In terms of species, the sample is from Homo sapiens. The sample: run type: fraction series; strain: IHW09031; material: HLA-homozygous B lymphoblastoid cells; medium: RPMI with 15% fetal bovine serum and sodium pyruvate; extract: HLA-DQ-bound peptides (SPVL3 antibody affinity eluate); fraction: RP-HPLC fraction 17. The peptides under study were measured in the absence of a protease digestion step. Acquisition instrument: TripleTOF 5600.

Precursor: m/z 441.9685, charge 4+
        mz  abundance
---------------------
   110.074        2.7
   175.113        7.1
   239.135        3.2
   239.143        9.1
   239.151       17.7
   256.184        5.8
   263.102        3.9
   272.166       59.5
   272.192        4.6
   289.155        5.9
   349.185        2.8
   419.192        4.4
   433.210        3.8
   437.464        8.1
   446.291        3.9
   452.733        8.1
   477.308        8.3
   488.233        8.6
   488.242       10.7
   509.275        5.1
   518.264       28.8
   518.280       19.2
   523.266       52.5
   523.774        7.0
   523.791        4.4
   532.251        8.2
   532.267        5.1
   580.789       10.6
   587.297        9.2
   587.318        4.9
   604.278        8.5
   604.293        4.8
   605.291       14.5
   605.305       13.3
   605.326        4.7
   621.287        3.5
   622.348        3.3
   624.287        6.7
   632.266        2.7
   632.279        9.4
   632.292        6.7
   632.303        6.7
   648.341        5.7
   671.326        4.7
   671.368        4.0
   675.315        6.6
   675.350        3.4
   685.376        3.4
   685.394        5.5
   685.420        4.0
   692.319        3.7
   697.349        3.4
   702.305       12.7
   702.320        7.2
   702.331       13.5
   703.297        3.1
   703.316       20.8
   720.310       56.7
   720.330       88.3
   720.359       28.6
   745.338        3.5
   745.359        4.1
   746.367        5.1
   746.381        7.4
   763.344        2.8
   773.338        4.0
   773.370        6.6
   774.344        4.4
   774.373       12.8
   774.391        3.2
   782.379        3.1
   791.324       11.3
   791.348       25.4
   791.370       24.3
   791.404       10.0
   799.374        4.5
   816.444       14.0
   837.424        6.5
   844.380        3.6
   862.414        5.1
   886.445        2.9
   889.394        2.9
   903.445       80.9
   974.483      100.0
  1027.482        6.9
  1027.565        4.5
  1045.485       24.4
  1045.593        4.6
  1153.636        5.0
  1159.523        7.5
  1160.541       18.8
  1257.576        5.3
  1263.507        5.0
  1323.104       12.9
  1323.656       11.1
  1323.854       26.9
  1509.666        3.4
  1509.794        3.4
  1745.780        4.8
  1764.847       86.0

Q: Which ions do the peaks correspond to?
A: y1 +R = 175.113, y2 +P = 272.166, y4 +ME = 532.251, y6 +QR = 816.444, y7 +S = 903.445, y8 +A = 974.483, y9 +A = 1045.485, y9++ = 523.266, y9+++ = 349.185, y10 +D = 1160.541, y10++ = 580.789, y11++ +S = 624.287, y13 +FD = 1509.666, b2 +VR = 256.184, b4 +FD = 518.280, b5 +S = 605.305, b6 +D = 720.330, b7 +A = 791.370, b8 +A = 862.414, y5-NH3 = 671.326, y6-NH3 = 799.374, y7-NH3 = 886.445, y9-H2O = 1027.482, b2-NH3 = 239.151, b5-H2O = 587.297, b6-H2O = 702.320, b6-NH3 = 703.297, b7-H2O = 773.370, b7-NH3 = 774.344, b8-H2O = 844.380, parent-H2O++++ = 437.464, parent = 1764.847, int(FD) = 263.102, y9++ isotope = 523.774

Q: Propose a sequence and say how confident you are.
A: VRFDSDAASQRMEPR
P(correct): 0.99